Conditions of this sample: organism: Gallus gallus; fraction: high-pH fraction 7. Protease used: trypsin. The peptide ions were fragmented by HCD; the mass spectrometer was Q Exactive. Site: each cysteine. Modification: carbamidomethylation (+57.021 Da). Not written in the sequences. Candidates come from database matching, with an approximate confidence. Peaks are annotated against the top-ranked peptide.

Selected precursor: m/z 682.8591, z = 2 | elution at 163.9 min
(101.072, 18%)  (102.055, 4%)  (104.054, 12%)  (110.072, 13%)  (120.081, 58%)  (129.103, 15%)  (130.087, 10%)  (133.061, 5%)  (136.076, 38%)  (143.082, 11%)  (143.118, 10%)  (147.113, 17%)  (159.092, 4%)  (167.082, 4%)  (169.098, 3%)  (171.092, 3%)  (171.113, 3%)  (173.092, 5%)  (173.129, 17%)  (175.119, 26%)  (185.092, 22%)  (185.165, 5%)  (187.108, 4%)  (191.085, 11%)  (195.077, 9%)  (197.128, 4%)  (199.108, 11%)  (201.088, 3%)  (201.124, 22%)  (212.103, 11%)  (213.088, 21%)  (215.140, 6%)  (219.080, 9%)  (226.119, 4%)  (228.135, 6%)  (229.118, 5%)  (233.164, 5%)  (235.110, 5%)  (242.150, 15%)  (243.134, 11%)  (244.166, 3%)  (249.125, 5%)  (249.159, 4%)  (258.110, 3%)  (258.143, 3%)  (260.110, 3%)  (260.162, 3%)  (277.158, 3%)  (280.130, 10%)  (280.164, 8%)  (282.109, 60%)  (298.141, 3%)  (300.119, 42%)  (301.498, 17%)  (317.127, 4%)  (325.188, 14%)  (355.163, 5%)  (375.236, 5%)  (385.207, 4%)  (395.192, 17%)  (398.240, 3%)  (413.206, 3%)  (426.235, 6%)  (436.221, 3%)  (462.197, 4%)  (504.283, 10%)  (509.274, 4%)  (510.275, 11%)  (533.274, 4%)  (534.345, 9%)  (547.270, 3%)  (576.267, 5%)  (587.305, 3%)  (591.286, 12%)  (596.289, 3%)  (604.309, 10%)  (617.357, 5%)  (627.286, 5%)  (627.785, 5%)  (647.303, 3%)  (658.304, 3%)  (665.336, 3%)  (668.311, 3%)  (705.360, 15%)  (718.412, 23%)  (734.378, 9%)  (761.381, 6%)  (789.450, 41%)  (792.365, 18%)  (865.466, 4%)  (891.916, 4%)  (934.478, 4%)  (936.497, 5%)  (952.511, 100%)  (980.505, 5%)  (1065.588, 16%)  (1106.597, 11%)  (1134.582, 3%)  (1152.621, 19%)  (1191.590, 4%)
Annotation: y1 = 175.119; y3 = 375.236; y4 = 504.283; y5 = 617.357; y6 = 718.412; y7 = 789.450; y8 = 952.511; y9 = 1065.588; y10 = 1152.621; b2 = 213.088; b3 = 300.119; b4 = 413.206; b5 = 576.267; b6 = 647.303; b2-18 = 195.077; b3-18 = 282.109; b4-18 = 395.192; a2 = 185.092; a4 = 385.207; int(AT) = 173.092; int(SI-28) = 173.129; int(TL-18) = 197.128; int(SI) = 201.124; int(TL) = 215.140; int(YA) = 235.110; int(LE) = 243.134; E immonium = 102.055; Y immonium = 136.076
Proposed sequence: DPSIYATLESLR
Probability correct: 99%
Molecular formula: C60H97N15O21
Calculated monoisotopic mass: 1363.6983 Da
Explained intensity: 50%
Bond coverage: 9 of 11
Taxon: Gallus gallus
Precursor neutral mass: 1363.704 Da
Order not shown by the fragments: D1-P2, S10-L11